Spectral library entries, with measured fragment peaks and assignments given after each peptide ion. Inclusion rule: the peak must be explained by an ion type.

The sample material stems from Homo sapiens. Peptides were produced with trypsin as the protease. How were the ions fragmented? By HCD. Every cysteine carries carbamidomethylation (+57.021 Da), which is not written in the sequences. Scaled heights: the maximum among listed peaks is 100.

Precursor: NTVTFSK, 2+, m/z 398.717
120.083	11	imm F
129.104	34	y1-H2O
130.088	12	y1-NH3
147.115	22	y1
173.131	11	int(TV-CO)
183.116	19	int(TV-H2O)
188.106	32	a2
198.090	10	b2-H2O
201.127	8	int(TV)
216.101	19	b2
216.137	14	y2-H2O
221.132	11	int(TF-CO)
234.148	55	y2
249.127	6	int(TF)
297.161	7	b3-H2O
381.220	34	y3
464.257	5	y4-H2O
482.268	100	y4
581.338	58	y5
682.390	13	y6
Chance of being right: 0.99

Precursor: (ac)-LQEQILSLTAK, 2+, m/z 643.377
128.108	68	a1
129.103	7	y1-H2O
147.114	9	y1
218.151	10	y2
256.168	10	a2
258.111	8	int(QE)
266.152	33	b2-H2O
284.163	42	b2
319.200	17	y3
413.206	10	b3
432.284	10	y4
519.319	31	y5
541.265	10	b4
556.822	18	y10-H2O++
632.403	46	y6
634.866	7	parent-NH3++
654.352	7	b5
745.486	35	y7
856.524	12	y8-NH3
873.547	32	y8
967.551	5	b8
984.581	9	y9-H2O
1002.590	100	y9
1113.622	23	y10-NH3
1130.651	18	y10
Chance of being right: 0.99

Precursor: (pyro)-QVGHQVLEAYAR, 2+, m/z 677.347
110.071	39	imm H
136.075	12	imm Y
158.092	6	y1-NH3
167.092	28	int(GH-CO)
175.119	28	y1
195.087	11	int(GH)
246.156	6	y2
323.145	7	int(GHQ)
377.192	100	a4
405.185	72	b4
422.214	35	int(VGHQ)
480.257	46	y4
533.245	81	b5
543.785	10	y9++
604.316	9	a6
609.295	27	y5
632.311	31	b6
668.839	22	parent-NH3++
722.378	64	y6
821.447	82	y7
932.487	27	y8-NH3
949.507	64	y8
Chance of being right: 0.99

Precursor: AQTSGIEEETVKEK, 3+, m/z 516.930
129.103	28	y1-H2O
130.087	8	y1-NH3
147.114	10	y1
161.093	11	int(TS-CO)
183.078	78	b2-NH3
189.089	10	int(TS)
200.104	79	b2
228.099	26	int(TSG-H2O)
246.110	26	int(TSG)
258.147	21	y2-H2O
276.157	28	y2
359.195	10	int(TSGI)
404.253	40	y3
487.248	25	y8-H2O++
496.255	11	y8++
503.321	21	y4
511.263	9	parent-NH3+++
581.309	53	y10++
604.372	38	y5
624.823	59	y11++
675.348	89	y12++
730.867	18	y13-NH3++
731.367	18	y13-NH3++ M+1
733.411	47	y6
862.459	56	y7
973.491	20	y8-H2O
991.502	100	y8
1161.610	29	y10
Chance of being right: 0.90

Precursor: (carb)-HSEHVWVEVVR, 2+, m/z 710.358
110.071	100	imm H
153.077	21	a1
158.092	5	y1-NH3
175.119	35	y1
181.072	15	b1
209.140	11	int(HV-CO)
237.134	10	int(HV)
257.160	7	y2-NH3
267.108	6	int(EH)
268.104	6	b2
286.155	8	int(VW)
336.130	7	int(SEH-H2O)
354.140	22	int(SEH)
366.177	5	int(EHV)
373.255	13	y3
415.197	8	int(WVE)
453.210	5	int(SEHV)
502.298	9	y4
601.366	15	y5
787.446	81	y6
886.515	49	y7
1023.572	34	y8
1152.615	12	y9
1239.647	16	y10
Chance of being right: 0.99

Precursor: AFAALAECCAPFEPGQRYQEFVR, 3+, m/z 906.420
102.056	11	imm E
120.081	23	imm F
175.118	12	y1
191.118	19	a2
219.113	56	b2
256.166	15	int(AAL)
290.150	90	b3
361.187	42	b4
640.328	48	y10++
826.904	58	y13++
862.421	12	y14++
942.447	16	y15++
1022.457	40	y16++
1022.965	78	y16++ M+1
1086.986	68	y17++
1122.504	100	y18++
1179.031	22	y19++
1179.535	42	y19++ M+1
Chance of being right: 0.90